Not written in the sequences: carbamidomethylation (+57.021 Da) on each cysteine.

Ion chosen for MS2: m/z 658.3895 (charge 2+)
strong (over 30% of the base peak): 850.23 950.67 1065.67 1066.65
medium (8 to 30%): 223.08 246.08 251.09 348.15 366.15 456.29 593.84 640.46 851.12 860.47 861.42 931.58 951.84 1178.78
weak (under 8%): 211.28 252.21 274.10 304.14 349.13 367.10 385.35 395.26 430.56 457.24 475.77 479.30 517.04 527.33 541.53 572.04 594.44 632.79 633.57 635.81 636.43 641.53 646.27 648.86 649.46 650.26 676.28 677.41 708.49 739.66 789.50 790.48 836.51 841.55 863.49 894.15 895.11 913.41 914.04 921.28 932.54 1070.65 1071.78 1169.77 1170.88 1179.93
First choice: HIDPNVLAPLVK
Estimated confidence: 99%
Not ruled out: none close
Chemical formula: C61H102N16O16 | Precursor error: -1.2 ppm | Explained intensity: 64% | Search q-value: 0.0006 | Protein: inositol-phosphate phosphatase (HNR31_000908, A0A7V9Z548) | Measured neutral mass: 1314.764 Da | Order not fixed by the main ion series: P4-N5, P9-L10
Fragment matches:
223.08: a2
246.08: y2
251.09: b2
348.15: b3-H2O
366.15: b3
367.10: b3 13C
456.29: y4
457.24: y4 13C
475.77: y9++
527.33: y5
640.46: y6
641.53: y6 13C
649.46: precursor-H2O++
676.28: b6
677.41: b6 13C
739.66: y7
789.50: b7
790.48: b7 13C
836.51: y8-NH3
860.47: b8
861.42: b8 13C
950.67: y9
951.84: y9 13C
1065.67: y10
1066.65: y10 13C
1070.65: b10
1071.78: b10 13C
1169.77: b11
1170.88: b11 13C
1178.78: y11
1179.93: y11 13C

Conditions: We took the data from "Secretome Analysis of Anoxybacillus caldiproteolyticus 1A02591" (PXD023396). Organism(s): Thermaerobacillus caldiproteolyticus. Conditions of this sample: strain: 1A02591; material: culture supernatant (secretome); medium: casein medium (0.3% casein, 0.2% yeast extract, artificial seawater, pH 7.5); time: 12 h growth at 55°C; extract: TCA/acetone precipitated proteins, trypsin digest; genome: JAEILW000000000. The digestion used trypsin. Setup: LTQ Orbitrap Elite, CID. Low-resolution MS/MS; allow 0.5 m/z on fragment masses.